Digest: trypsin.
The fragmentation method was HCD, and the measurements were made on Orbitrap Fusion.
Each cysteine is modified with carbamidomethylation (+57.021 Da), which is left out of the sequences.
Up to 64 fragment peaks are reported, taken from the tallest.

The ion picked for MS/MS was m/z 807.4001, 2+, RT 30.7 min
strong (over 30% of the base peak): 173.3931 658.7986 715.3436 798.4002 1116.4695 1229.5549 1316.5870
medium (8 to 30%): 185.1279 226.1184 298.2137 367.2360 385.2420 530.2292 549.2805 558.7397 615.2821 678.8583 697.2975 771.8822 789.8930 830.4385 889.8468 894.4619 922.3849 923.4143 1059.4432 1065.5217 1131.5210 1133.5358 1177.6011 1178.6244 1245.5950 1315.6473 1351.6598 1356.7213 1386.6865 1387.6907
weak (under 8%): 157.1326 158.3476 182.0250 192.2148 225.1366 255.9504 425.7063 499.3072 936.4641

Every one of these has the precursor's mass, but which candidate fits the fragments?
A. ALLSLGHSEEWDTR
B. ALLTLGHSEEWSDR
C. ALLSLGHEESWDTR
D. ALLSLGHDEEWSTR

Result: D, ALLSLGHDEEWSTR. Matching b and y ions: 14 for A, 6 for B, 14 for C and 16 for D.

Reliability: 0.99
Peak assignments: 549.2805 y4, 922.3849 y7, 1059.4432 y8, 530.2292 y8++, 1116.4695 y9, 558.7397 y9++, 1229.5549 y10, 615.2821 y10++, 1316.5870 y11, 658.7986 y11++, 715.3436 y12++, 771.8822 y13++, 185.1279 b2, 298.2137 b3, 385.2420 b4, 1065.5217 b10, 367.2360 b4-H2O, 157.1326 a2, 798.4002 p-H2O++